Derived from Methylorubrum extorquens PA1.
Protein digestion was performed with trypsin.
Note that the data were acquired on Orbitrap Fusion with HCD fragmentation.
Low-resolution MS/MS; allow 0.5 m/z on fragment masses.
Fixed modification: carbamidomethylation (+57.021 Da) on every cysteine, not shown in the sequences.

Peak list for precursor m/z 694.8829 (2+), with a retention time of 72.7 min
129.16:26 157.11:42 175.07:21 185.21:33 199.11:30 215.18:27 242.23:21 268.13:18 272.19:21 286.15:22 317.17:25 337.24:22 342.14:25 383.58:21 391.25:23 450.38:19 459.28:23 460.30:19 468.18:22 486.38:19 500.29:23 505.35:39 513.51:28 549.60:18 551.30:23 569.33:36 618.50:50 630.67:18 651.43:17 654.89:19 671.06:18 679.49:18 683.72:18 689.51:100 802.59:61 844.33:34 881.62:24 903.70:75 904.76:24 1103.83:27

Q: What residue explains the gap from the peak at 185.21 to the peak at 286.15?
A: Observed 100.94, residue mass 101.05, matched to threonine (T).

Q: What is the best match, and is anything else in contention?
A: SPTSLTIALAQMR
Match probability: 99%
Competing matches: nothing close

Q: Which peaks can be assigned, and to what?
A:
157.11,a(2) or y(1)-H2O
185.21,b(2)
268.13,b(3)-H2O
286.15,b(3)
486.38,b(5)
505.35,y(4)
569.33,b(6)-H2O
618.50,y(5)
651.43,y(12)++
689.51,y(6)
802.59,y(7)
903.70,y(8)
904.76,y(8) isotope
1103.83,y(10)

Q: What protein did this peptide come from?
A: 3-hydroxyisobutyryl-CoA hydrolase (TK0001_1200, A0A2N9AKM5), residues 321 to 333; the same sequence is also encoded elsewhere (other genes: 2).